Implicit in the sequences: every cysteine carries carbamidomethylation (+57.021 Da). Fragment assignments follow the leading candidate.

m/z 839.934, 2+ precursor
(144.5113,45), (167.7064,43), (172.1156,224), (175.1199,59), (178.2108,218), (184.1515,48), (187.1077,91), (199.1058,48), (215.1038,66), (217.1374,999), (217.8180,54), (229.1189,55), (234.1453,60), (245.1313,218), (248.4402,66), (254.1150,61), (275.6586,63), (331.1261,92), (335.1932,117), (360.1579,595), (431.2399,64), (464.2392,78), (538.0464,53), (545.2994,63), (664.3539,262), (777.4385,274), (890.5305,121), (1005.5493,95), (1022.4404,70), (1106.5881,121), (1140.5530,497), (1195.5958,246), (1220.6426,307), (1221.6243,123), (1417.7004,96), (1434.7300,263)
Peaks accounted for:
m/z 187.1077: int(DV-CO)
m/z 215.1038: int(DV)
m/z 217.1374: a2
m/z 229.1189: int(ID)
m/z 234.1453: y2
m/z 245.1313: b2
m/z 331.1261: int(NTD)
m/z 335.1932: y3
m/z 360.1579: b3
m/z 464.2392: y4
m/z 545.2994: y5-H2O
m/z 664.3539: y6
m/z 777.4385: y7
m/z 890.5305: y8
m/z 1005.5493: y9
m/z 1106.5881: y10
m/z 1220.6426: y11
m/z 1417.7004: y13-NH3
m/z 1434.7300: y13
Potential peptides:
* MIDVNTDILTVETSK [very high, 99%]
Mods: none
Molecular formula: C71H123N17O27S
Calculated mass: 1677.8495 Da
Bond coverage: 11 of 14

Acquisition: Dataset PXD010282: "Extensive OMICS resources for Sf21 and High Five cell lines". Organisms in this study: Spodoptera frugiperda and Trichoplusia ni. Conditions of this sample: strain: High Five; material: cells; extract: tryptic peptides, high pH reversed-phase prefractionated; method: MaxQuant Andromeda peak list, HCD FTMS. The proteins underwent trypsin digestion. Note that fragments of known charge are reported as if singly charged.